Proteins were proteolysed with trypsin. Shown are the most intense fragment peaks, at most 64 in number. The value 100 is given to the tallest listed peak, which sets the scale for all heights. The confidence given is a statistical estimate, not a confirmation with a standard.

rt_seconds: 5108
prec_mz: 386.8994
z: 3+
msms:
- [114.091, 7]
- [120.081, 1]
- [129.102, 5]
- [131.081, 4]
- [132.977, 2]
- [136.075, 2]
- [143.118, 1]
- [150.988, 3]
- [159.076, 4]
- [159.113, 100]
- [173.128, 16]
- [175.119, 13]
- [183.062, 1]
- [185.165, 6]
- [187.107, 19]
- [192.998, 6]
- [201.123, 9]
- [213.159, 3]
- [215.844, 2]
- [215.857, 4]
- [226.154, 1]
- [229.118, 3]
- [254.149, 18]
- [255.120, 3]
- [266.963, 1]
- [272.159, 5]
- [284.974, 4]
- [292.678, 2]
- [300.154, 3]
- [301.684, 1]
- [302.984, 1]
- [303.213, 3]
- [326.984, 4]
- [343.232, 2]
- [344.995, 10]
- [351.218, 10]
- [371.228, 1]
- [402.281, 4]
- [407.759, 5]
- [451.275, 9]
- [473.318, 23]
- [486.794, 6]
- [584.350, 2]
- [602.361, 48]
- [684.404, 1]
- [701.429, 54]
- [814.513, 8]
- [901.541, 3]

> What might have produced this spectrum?
SVASIVEAVKR
Confidence: 99%

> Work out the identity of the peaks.
131.081 is int(AS-CO), 159.076 is int(AS), 159.113 is a2, 173.128 is int(SI-CO), 175.119 is y1, 185.165 is int(IV-CO), 187.107 is b2, 201.123 is int(SI), 213.159 is int(IV), 229.118 is int(VE), 254.149 is int(ASI-H2O), 272.159 is int(ASI), 292.678 is y5-H2O^2, 300.154 is int(VEA), 301.684 is y5^2, 303.213 is y2, 351.218 is y6^2, 371.228 is int(VASI), 402.281 is y3, 407.759 is y7^2, 451.275 is y8^2, 473.318 is y4, 486.794 is y9^2, 584.350 is y5-H2O, 602.361 is y5, 684.404 is y6-NH3, 701.429 is y6, 814.513 is y7, 901.541 is y8

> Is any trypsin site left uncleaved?
1 in total, after K10.